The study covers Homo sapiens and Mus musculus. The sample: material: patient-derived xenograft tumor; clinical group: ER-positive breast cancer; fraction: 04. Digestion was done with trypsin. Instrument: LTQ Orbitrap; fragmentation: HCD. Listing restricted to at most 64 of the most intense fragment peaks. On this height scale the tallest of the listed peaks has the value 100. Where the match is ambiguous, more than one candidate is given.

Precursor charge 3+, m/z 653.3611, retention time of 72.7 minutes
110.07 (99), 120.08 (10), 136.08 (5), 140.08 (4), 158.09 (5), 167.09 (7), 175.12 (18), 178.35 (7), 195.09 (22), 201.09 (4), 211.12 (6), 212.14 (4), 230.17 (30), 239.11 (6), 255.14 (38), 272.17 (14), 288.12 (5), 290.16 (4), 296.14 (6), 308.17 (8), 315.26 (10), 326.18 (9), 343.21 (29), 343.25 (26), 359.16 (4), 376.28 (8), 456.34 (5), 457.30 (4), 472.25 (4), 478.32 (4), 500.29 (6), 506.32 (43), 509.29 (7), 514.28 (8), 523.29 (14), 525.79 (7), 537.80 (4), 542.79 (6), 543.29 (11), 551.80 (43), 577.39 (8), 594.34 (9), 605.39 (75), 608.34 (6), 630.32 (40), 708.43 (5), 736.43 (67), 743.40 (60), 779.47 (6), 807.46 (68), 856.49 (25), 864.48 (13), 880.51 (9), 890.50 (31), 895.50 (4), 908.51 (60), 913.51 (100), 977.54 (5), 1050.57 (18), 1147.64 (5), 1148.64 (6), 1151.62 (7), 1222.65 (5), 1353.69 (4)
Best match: (tmt)-IYVMATHGILSAEAPR
Conf.: 99%
Modifications: a TMT 6/10/11-plex tag on the N-terminus
Molecular formula: C85[13C]4H145N22[15N]O24S
Calculated monoisotopic mass: 1957.0658 Da
Explained intensity: 92%
Bond coverage: 15 of 15
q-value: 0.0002
Observed mass: 1957.061 Da
Order not fixed by the main ion series: none
Assignments: 110.07 (H immonium), 136.08 (Y immonium), 158.09 (y1-NH3), 167.09 (HG-CO internal), 175.12 (y1), 195.09 (HG internal), 201.09 (AE internal), 211.12 (TH-CO internal), 230.17 (intact tag), 239.11 (TH internal), 255.14 (y2-NH3), 272.17 (y2), 288.12 (SAE internal), 296.14 (THG internal), 308.17 (HGI internal), 315.26 (a1), 326.18 (y3-NH3), 343.21 (y3), 343.25 (b1), 359.16 (SAEA internal), 472.25 (y4), 478.32 (a2), 506.32 (b2), 514.28 (b7-H2O²⁺), 523.29 (b7²⁺), 525.79 (y10²⁺), 542.79 (b8-H2O²⁺), 543.29 (y5), 551.80 (b8²⁺), 577.39 (a3), 605.39 (b3), 608.34 (b9²⁺), 630.32 (y6), 708.43 (a4), 736.43 (b4), 743.40 (y7), 779.47 (a5), 807.46 (b5), 856.49 (y8), 880.51 (a6), 890.50 (b6-H2O), 895.50 (y9-H2O), 908.51 (b6), 913.51 (y9), 1050.57 (y10), 1151.62 (y11), 1222.65 (y12), 1353.69 (y13)